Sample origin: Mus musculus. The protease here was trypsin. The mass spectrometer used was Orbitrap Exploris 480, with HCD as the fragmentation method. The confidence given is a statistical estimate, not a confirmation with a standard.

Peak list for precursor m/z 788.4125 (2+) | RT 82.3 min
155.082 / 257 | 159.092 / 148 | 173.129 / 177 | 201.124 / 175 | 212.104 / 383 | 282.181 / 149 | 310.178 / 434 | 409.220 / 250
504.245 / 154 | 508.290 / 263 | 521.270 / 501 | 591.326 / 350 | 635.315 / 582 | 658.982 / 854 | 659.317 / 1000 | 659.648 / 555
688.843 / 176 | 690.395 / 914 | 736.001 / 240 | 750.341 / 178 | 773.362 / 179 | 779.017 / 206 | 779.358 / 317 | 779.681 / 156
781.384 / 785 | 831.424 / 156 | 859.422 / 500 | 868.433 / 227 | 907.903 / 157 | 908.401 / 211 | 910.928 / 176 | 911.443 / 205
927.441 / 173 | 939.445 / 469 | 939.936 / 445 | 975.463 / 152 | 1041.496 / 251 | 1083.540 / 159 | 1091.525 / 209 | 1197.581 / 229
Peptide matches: {"NLRDLLTDEPFSR": 0.90}
Mods: none; Elemental formula: C68H110N20O23; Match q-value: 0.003; From protein: RING-type E3 ubiquitin-protein ligase PPIL2 (Ppil2, Q9D787); Taxon: Mus musculus; Order not fixed by the main ion series: N1-T7, E9-P10, F11-R13
Annotation: {"y3": 409.220, "y5": 635.315, "y6": 750.341}